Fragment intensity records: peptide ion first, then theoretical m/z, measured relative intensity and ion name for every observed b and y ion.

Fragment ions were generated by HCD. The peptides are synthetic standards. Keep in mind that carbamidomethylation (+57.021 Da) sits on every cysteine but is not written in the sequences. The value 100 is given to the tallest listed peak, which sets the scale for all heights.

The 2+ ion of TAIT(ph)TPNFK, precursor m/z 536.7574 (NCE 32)
147.1128	15	y_1
173.0921	100	b_2
286.1761	6	b_3
294.1812	14	y_2
408.2242	6	y_3
450.7150	18	y_7^2+
486.2335	4	y_8^2+
505.2769	88	y_4
606.3246	51	y_5
787.3386	12	y_6
900.4227	8	y_7
971.4598	4	y_8

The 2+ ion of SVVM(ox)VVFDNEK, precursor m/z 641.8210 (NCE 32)
147.1128	60	y_1
187.1077	96	b_2
276.1554	19	y_2
286.1761	37	b_3
390.1983	24	y_3
433.2115	26	b_4
499.2366	14	y_8^2+
505.2253	31	y_4
532.2800	11	b_5
548.7708	7	y_9^2+
652.2937	87	y_5
751.3621	91	y_6
850.4305	100	y_7
997.4659	40	y_8
1096.5343	21	y_9

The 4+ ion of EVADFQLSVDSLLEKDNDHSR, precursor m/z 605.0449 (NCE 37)
175.1190	35	y_1
229.1183	34	b_2
262.1510	20	y_2
300.1554	10	b_3
372.1570	6	y_6^2+
399.2099	100	y_3
415.1823	6	b_4
436.2045	24	y_7^2+
500.7258	22	y_8^2+
514.2368	16	y_4
557.2678	38	y_9^2+
562.2507	16	b_5
613.8098	16	y_10^2+
628.2798	48	y_5
657.3259	52	y_11^2+
690.3093	14	b_6
714.8393	79	y_12^2+
719.3429	6	b_19^3+
743.3067	65	y_6
764.3735	30	y_13^2+
807.8895	67	y_14^2+
864.4316	35	y_15^2+
871.4017	73	y_7
1000.4443	77	y_8
1113.5283	56	y_9
1226.6124	13	y_10
1313.6444	10	y_11
1428.6714	9	y_12

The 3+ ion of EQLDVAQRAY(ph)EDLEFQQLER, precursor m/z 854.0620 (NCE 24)
175.1190	6	y_1
258.1085	25	b_2
304.1616	7	y_2
545.3042	30	y_4
656.3250	7	b_6
673.3628	31	y_5
749.8141	8	b_12^2+
820.4312	59	y_6
870.8774	9	b_14^2+
888.9012	10	y_13^2+
944.4117	12	b_15^2+
949.4738	49	y_7
952.9305	12	y_14^2+
988.4491	94	y_15^2+
1011.5218	7	b_9
1037.9833	30	y_16^2+
1095.4968	73	y_17^2+
1152.0388	100	y_18^2+
1306.6273	7	y_10

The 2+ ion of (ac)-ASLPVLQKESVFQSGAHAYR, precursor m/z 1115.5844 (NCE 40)
175.1190	22	y_1
201.0870	48	b_2
314.1711	100	b_3
338.1823	11	y_2
409.2194	20	y_3
411.2238	50	b_4
510.2922	16	b_5
546.2783	20	y_4
617.3154	9	y_5
623.3763	2	b_6
674.3369	21	y_6
740.3706	3	y_13^2+
761.3689	30	y_7
889.4275	23	y_8
1036.4958	51	y_9
1135.5643	20	y_10
1222.5963	60	y_11
1351.6389	52	y_12
1479.7339	33	y_13
1607.7925	12	y_14
1720.8766	7	y_15
1916.9977	7	y_17

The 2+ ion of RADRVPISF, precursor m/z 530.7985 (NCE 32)
166.0863	53	y_1
250.1404	82	b_4^2+
253.1183	100	y_2
299.6746	32	b_5^2+
343.1725	31	b_3
348.2010	81	b_6^2+
404.7430	81	b_7^2+
448.2591	86	b_8^2+
463.2551	47	y_4
499.2736	76	b_4
562.3235	36	y_5
598.3420	19	b_5
718.4246	35	y_6
808.4788	11	b_7
833.4516	10	y_7
904.4887	28	y_8

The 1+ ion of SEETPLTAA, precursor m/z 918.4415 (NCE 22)
217.0819	1	b_2
262.1397	2	y_3
346.1245	2	b_3
447.1722	9	b_4
472.2766	100	y_5
544.2249	4	b_5
573.3243	10	y_6
657.3090	24	b_6
702.3668	3	y_7
758.3567	41	b_7
829.3938	50	b_8

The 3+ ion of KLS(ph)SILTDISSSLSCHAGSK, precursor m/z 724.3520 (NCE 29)
147.1128	28	y_1
242.1863	15	b_2
291.1663	17	y_3
362.2034	16	y_4
430.2082	11	y_8^2+
469.7334	11	b_8^2+
473.7242	20	y_9^2+
499.2623	9	y_5
517.2402	23	y_10^2+
526.2754	18	b_9^2+
560.7562	31	y_11^2+
569.7914	31	b_10^2+
609.3008	16	b_5
617.2982	12	y_12^2+
659.2930	22	y_6
722.3848	16	b_6
746.3250	87	y_7
823.4325	12	b_7
859.4091	40	y_8
938.4594	100	b_8
946.4411	40	y_9
1033.4731	63	y_10
1120.5051	58	y_11

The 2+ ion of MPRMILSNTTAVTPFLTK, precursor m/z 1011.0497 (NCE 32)
147.1128	36	y_1
248.1605	62	y_2
361.2445	45	y_3
573.2939	10	b_10^2+
605.3657	98	y_5
608.8125	12	b_11^2+
629.3262	10	b_5
706.4134	43	y_6
708.8705	14	b_13^2+
742.4103	17	b_6
757.3969	10	b_14^2+
943.4852	12	b_8
1145.5806	14	b_10
1216.6177	36	b_11
1315.6860	60	b_12
1416.7338	100	b_13
1660.8550	24	b_15

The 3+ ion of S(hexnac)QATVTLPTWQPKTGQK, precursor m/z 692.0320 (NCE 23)
332.1928	3	y_3
585.8170	19	y_10^2+
642.3589	11	y_11^2+
658.3882	19	y_6
692.8828	71	y_12^2+
742.4170	34	y_13^2+
786.4468	4	y_7
792.9409	45	y_14^2+
828.4594	100	y_15^2+
1170.6266	77	y_10
1283.7107	13	y_11
1384.7583	21	y_12

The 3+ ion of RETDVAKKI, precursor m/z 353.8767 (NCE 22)
132.1019	3	y_1
230.1681	8	y_4^2+
251.6164	1	b_4^2+
260.1969	14	y_2
279.7023	37	y_5^2+
286.1510	6	b_2
337.2158	1	y_6^2+
387.1987	8	b_3
388.2918	11	y_3
459.3289	33	y_4
464.7642	14	b_8^2+
502.2256	100	b_4
558.3973	5	y_5
601.2940	15	b_5
672.3311	6	b_6
800.4261	7	b_7

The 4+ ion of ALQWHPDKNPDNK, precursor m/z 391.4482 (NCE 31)
147.1128	47	y_1
185.1284	33	b_2
237.1214	31	y_4^2+
261.1557	88	y_2
376.1827	18	y_3
415.7038	8	y_7^2+
460.2215	9	y_11^3+
464.2302	78	y_8^2+
473.2354	100	y_4
532.7596	21	y_9^2+
587.2784	30	y_5
625.7993	13	y_10^2+
689.8286	9	y_11^2+
715.3734	15	y_6
830.4003	15	y_7
927.4531	48	y_8

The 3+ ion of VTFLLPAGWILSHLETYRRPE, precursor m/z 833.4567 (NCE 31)
201.1234	3	b_2
245.1132	1	y_2
348.1918	6	b_3
461.2758	9	b_4
574.3599	3	b_5
757.4097	2	y_12^2+
821.4265	1	y_6
850.4493	2	y_13^2+
878.9601	4	y_14^2+
914.4786	2	y_15^2+
963.0051	100	y_16^2+
1019.5471	14	y_17^2+
1076.0891	5	y_18^2+
1149.6233	6	y_19^2+